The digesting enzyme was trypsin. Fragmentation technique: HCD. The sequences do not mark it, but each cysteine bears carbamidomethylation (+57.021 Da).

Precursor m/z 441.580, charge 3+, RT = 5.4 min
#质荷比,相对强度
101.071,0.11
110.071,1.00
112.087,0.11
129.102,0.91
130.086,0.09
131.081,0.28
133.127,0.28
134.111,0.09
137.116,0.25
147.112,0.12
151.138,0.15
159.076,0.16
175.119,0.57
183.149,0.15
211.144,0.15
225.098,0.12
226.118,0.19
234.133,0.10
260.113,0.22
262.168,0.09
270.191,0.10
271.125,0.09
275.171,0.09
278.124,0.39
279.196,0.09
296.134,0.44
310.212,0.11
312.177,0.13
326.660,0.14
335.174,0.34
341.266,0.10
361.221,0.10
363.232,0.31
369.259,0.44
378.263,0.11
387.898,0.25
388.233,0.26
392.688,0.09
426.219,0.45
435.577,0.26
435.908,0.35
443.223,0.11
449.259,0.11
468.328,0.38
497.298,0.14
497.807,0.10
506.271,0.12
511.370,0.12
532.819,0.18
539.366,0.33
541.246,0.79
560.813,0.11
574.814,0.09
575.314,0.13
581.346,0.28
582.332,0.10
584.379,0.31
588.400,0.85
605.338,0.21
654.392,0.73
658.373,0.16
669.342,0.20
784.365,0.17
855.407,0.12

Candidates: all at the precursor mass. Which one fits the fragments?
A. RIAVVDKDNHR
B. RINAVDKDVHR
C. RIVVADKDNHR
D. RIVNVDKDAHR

The answer is C, RIVVADKDNHR. b and y ions with a match: 14 for A, 4 for B, 17 for C and 5 for D.

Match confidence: 99%
Peak assignments:
y_1 +R	175.12
y_2 +H	312.18
y_3 +N	426.22
y_4 +D	541.25
y_4^2	271.13
y_5 +K	669.34
y_5^2	335.17
y_6 +D	784.37
y_6^2	392.69
y_7 +A	855.41
b_2 +RI	270.19
b_3 +V	369.26
b_4 +V	468.33
b_5 +A	539.37
b_6 +D	654.39
b_8^2 +KD	449.26
b_10^2 +NH	574.81
y_5-NH3^2	326.66
a_3	341.27
a_5	511.37
precursor-H2O^3	435.58
precursor-NH3^3	435.91
H immonium	110.07
R-NH3 immonium	112.09
b_10^2 isotope	575.31